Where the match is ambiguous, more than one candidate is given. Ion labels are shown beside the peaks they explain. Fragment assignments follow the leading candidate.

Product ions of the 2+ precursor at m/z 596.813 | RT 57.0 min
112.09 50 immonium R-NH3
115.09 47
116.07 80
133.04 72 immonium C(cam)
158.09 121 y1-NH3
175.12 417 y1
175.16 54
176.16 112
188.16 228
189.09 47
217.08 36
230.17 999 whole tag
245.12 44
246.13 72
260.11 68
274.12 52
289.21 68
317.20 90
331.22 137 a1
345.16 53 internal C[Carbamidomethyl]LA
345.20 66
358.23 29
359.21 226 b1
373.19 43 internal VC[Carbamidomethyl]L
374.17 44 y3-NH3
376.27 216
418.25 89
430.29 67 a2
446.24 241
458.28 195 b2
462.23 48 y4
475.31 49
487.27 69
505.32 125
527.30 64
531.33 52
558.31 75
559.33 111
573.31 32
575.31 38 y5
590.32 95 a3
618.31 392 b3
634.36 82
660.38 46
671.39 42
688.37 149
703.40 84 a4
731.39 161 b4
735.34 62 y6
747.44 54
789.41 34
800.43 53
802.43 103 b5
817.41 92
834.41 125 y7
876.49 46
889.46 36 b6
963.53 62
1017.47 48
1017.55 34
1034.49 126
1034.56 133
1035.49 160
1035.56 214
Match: [TMT6plex]-EVC[Carbamidomethyl]LASER
Estimated probability: 0.99
Modifications: a TMT 6/10/11-plex tag on the N-terminus and carbamidomethylation on C3 | Formula: C46[13C]4H86N13[15N]O17S | Calculated monoisotopic mass: 1191.6121 Da | Matched intensity: 50% | Backbone bonds with an ion: 7 of 7 | Protein: DNA mismatch repair protein Msh6 (MSH6, P52701) | Location: 1335-1342 | Precursor neutral mass: 1191.611 Da | Order not shown by the fragments: none

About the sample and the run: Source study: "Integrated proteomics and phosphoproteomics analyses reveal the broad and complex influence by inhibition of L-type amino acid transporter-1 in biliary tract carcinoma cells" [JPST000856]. organism=Homo sapiens. Conditions of this sample: strain: KKU-213; material: biliary tract cancer cells; extract: whole proteome. The sample was digested using trypsin. The instrument was Q Exactive.